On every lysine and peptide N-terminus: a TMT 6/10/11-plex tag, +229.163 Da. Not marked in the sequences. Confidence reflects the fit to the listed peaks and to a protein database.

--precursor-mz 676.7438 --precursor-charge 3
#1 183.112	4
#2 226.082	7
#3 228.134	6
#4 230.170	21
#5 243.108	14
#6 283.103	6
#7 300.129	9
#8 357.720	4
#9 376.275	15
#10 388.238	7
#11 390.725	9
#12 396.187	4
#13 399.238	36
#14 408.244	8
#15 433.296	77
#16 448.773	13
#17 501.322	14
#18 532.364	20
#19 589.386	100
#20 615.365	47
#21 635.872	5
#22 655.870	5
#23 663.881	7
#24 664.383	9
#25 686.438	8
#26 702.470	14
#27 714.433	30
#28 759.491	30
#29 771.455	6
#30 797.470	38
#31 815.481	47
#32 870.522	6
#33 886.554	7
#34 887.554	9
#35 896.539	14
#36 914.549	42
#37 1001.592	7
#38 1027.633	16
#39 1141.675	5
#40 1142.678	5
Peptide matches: {"GTLNVTVINQGIGVGK": 0.99}
Modifications: only the fixed ones
Mass error: -2.4 ppm
Intensity explained: 83%
Backbone bonds with an ion: 14 of 15
From protein: Phosphoacetylglucosamine mutase (nst, Q9VTZ4)
Residues: 234-249
Species: Drosophila melanogaster
Neutral mass: 2027.210 Da
Fragment matches: 589.386 -> y4 | 433.296 -> y2 | 815.481 -> b6 | 615.365 -> b4 | 914.549 -> b7 | 797.470 -> b6-H2O | 714.433 -> b5 | 759.491 -> y6 | 230.170 -> intact tag | 532.364 -> y3 | 1027.633 -> b8 | 376.275 -> y1 | 243.108 -> internal NQ | 896.539 -> b7-H2O | 702.470 -> y5 | 501.322 -> b3 | 300.129 -> internal NQG | 887.554 -> y7 | 686.438 -> a5 | 388.238 -> b2 | 886.554 -> a7 | 1001.592 -> y8 | 870.522 -> y7-NH3 | 228.134 -> internal LN | 1142.678 -> b9 iso1 | 1141.675 -> b9

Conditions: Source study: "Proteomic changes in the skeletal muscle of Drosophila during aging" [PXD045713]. Source organism: Drosophila melanogaster. Experimental condition: run type: fraction series; strain: w1118; material: thorax (skeletal muscle), male; mixed conditions: age 1 week and 8 weeks; fraction: 5. Digested with trypsin. Acquisition details: instrument Orbitrap Fusion, fragmentation HCD.